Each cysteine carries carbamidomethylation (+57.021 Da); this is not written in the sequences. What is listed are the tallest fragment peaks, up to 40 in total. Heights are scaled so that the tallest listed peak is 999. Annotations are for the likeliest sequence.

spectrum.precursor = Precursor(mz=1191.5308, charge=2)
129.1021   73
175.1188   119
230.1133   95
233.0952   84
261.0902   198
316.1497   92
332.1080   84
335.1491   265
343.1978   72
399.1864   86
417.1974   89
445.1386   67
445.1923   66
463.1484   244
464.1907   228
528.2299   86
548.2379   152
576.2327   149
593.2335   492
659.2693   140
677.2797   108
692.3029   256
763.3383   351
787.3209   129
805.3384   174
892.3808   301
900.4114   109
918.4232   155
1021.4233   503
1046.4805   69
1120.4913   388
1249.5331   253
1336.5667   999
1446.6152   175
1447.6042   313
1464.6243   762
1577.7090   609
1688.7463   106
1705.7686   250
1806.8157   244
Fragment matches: 175.1188: y1, 335.1491: y2, 464.1907: y3, 593.2335: y4, 692.3029: y5, 763.3383: y6, 892.3808: y7, 1021.4233: y8, 1120.4913: y9, 1249.5331: y10, 1336.5667: y11, 1464.6243: y12, 1577.7090: y13, 1705.7686: y14, 1806.8157: y15, 261.0902: b2, 463.1484: b4, 576.2327: b5, 677.2797: b6, 805.3384: b7, 918.4232: b8, 1046.4805: b9, 1446.6152: y12-H2O, 1447.6042: y12-NH3, 1688.7463: y14-NH3, 445.1386: b4-H2O, 659.2693: b6-H2O, 787.3209: b7-H2O, 900.4114: b8-H2O, 233.0952: a2, 548.2379: a5, 230.1133: internal-TQ, 316.1497: internal-SDL, 332.1080: internal-ESD, 343.1978: internal-LTQ, 417.1974: internal-SDLT, 445.1923: internal-ESDL
Assignment: MESDLTQLQSEVEEAVQ[+0.9840]ECR (confidence 99%)
Calculated monoisotopic mass: 2381.0363 Da
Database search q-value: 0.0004
Protein match: Myosin-6 (MYH6, P13533)
Location: 1732-1751
Species: Homo sapiens
Neutral mass: 2381.047 Da

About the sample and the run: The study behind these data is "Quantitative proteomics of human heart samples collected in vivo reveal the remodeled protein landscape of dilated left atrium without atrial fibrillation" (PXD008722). Taxonomy: Homo sapiens. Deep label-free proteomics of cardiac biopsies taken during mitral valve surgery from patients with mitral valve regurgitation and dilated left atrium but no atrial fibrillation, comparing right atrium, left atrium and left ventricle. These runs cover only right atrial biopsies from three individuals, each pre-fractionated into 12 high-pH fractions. Recorded for this sample: material: right atrium biopsy; clinical group: mitral valve regurgitation; fraction: 4. Protein cleavage by trypsin. Which instrument and fragmentation? Q Exactive and HCD.